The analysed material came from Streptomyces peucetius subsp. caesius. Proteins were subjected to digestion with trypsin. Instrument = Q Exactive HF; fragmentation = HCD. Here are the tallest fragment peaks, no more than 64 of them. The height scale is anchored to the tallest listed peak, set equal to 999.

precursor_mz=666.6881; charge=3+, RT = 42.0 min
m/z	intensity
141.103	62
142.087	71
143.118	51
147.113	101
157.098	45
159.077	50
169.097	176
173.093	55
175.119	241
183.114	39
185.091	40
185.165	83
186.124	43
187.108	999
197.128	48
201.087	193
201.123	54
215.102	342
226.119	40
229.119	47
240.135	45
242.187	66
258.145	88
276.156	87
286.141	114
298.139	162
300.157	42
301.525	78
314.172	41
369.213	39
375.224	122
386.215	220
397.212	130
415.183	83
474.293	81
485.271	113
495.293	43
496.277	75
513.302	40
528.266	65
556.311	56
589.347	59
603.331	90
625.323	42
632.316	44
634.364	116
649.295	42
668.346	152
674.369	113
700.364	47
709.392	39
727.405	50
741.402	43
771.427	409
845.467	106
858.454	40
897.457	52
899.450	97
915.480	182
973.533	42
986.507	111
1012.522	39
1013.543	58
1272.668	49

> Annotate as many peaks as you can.
y1: 147.113
y2: 276.156
y3: 375.224
y4: 474.293
y5: 603.331
y6: 674.369
y7: 771.427
y7++: 386.215
y8: 858.454
y9: 915.480
y10: 986.507
b2: 215.102
b3: 286.141
b4: 415.183
b5: 528.266
b7: 727.405
b9: 899.450
b10: 1012.522
y9-H2O: 897.457
b7-H2O: 709.392
a2: 187.108
a3: 258.145
internal PA-CO: 141.103
internal SP-CO: 157.098
internal PA: 169.097
internal AE-CO: 173.093
internal SP: 185.091
internal AE: 201.087
internal EV-CO: 201.123
internal EV: 229.119
internal LK: 242.187
internal PAE: 298.139
internal VAE: 300.157
internal AEL: 314.172
internal PAEVV: 496.277
internal PAEVVE: 625.323

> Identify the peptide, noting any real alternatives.
DVAELKAN[Deamidated]GLAGSPAEVVEK (90%)

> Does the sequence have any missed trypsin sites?
After K6; 1 in total.

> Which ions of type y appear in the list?
y1, y2, y3, y4, y5, y6, y7, y8, y9 and y10.

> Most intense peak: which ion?
m/z 187.108, ion a2, the first 2 residues (DV), charge 1+, minus CO.